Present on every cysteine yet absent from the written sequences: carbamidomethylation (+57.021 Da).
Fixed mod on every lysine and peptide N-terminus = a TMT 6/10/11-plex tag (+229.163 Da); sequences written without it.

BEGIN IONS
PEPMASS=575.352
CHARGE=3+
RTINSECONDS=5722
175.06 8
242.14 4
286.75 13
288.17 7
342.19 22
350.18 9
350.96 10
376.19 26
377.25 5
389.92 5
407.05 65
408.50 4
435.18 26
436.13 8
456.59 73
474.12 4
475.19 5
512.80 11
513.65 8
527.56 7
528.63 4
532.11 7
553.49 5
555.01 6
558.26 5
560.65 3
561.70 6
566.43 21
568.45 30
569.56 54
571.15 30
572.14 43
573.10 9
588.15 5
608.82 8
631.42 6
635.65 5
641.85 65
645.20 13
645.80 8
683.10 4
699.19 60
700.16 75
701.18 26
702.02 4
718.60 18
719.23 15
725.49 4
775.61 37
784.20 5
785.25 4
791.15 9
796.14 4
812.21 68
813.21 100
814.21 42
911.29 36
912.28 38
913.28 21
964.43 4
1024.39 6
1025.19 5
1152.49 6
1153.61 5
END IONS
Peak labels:
435.18,y3
572.14,y4
286.75,y4^2
700.16,y5
350.96,y5^2
813.21,y6
407.05,y6^2
912.28,y7
571.15,b3
699.19,b4
350.18,b4^2
812.21,b5
911.29,b6
1024.39,b7
512.80,b7^2
1152.49,b8
645.20,b9^2
718.60,b10^2
775.61,b11^2
683.10,y5-NH3
456.59,y7^2 or b6^2
436.13,y3 isotope
573.10,y4 isotope
701.18,y5 isotope
814.21,y6 isotope
913.28,y7 isotope
1025.19,b7 isotope
Candidates, best first:
- LLDQLVLQHFLR [high, 99%]
PTMs: only the fixed ones; Formula: C78[13C]4H135N20[15N]O19; Calculated mass: 1723.0348 Da; Explained intensity: 68%; Backbone bonds with an ion: 9 of 11; Precursor neutral mass: 1723.034 Da

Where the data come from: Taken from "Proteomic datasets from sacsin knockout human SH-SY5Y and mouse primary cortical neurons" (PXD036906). Biological source: Mus musculus. The peptides result from digestion with trypsin. The spectra were recorded with CID fragmentation. Fragment m/z values are accurate only to about 0.5.